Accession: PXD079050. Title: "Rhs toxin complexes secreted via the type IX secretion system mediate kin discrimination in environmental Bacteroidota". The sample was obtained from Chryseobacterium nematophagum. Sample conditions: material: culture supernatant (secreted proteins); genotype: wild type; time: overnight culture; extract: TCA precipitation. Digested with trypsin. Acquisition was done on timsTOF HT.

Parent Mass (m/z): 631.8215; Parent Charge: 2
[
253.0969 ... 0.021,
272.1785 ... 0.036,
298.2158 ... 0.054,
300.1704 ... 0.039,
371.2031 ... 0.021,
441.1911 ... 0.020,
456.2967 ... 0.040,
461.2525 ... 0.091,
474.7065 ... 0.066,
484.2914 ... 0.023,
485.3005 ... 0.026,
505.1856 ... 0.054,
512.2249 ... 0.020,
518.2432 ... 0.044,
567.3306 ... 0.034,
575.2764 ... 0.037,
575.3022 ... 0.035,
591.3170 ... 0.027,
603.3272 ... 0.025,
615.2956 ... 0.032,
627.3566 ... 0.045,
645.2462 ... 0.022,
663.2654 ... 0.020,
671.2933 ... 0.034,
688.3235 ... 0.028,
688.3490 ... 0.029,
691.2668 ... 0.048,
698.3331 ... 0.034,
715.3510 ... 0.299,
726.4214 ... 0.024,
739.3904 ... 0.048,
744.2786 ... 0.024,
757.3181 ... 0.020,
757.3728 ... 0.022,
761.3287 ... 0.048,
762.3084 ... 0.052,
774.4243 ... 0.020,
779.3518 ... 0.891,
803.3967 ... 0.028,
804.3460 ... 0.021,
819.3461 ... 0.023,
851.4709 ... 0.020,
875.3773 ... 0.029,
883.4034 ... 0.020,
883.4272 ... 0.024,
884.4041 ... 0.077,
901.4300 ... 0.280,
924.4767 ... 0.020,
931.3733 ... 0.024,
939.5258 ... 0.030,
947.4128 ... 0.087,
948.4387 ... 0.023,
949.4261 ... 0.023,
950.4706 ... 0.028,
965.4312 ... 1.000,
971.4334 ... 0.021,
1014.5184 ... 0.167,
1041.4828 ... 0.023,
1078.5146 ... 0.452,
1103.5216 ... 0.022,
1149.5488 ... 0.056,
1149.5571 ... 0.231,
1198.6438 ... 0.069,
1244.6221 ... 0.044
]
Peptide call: LALWM[Oxidation]GNWAGK
Confidence: 99%
Competing matches: -
Precursor error: +0.5 ppm; Share of listed intensity explained: 72%; Cleavages seen: 6 of 10; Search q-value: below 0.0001; Order taken from the database: M5-G6, W8-K11
Annotation:
[
253.0969 ... 0.021 none,
272.1785 ... 0.036 internal LW-28,
298.2158 ... 0.054 b3,
300.1704 ... 0.039 internal LW,
371.2031 ... 0.021 none,
441.1911 ... 0.020 none,
456.2967 ... 0.040 a4,
461.2525 ... 0.091 y4,
474.7065 ... 0.066 y8-17^2+,
484.2914 ... 0.023 b4,
485.3005 ... 0.026 none,
505.1856 ... 0.054 internal WM[Oxidation]GN,
512.2249 ... 0.020 none,
518.2432 ... 0.044 internal ALWM[Oxidation],
567.3306 ... 0.034 b5-64,
575.2764 ... 0.037 y10^2+,
575.3022 ... 0.035 y5,
591.3170 ... 0.027 none,
603.3272 ... 0.025 none,
615.2956 ... 0.032 y6-17,
627.3566 ... 0.045 none,
645.2462 ... 0.022 none,
663.2654 ... 0.020 none,
671.2933 ... 0.034 none,
688.3235 ... 0.028 none,
688.3490 ... 0.029 b6,
691.2668 ... 0.048 none,
698.3331 ... 0.034 none,
715.3510 ... 0.299 y7-64,
726.4214 ... 0.024 none,
739.3904 ... 0.048 none,
744.2786 ... 0.024 none,
757.3181 ... 0.020 none,
757.3728 ... 0.022 none,
761.3287 ... 0.048 none,
762.3084 ... 0.052 none,
774.4243 ... 0.020 none,
779.3518 ... 0.891 y7,
803.3967 ... 0.028 none,
804.3460 ... 0.021 none,
819.3461 ... 0.023 none,
851.4709 ... 0.020 none,
875.3773 ... 0.029 none,
883.4034 ... 0.020 none,
883.4272 ... 0.024 none,
884.4041 ... 0.077 none,
901.4300 ... 0.280 y8-64,
924.4767 ... 0.020 b8-64,
931.3733 ... 0.024 none,
939.5258 ... 0.030 none,
947.4128 ... 0.087 none,
948.4387 ... 0.023 none,
949.4261 ... 0.023 none,
950.4706 ... 0.028 none,
965.4312 ... 1.000 y8,
971.4334 ... 0.021 b8-17,
1014.5184 ... 0.167 y9-64,
1041.4828 ... 0.023 b9-18,
1078.5146 ... 0.452 y9,
1103.5216 ... 0.022 none,
1149.5488 ... 0.056 y10,
1149.5571 ... 0.231 none,
1198.6438 ... 0.069 none,
1244.6221 ... 0.044 none
]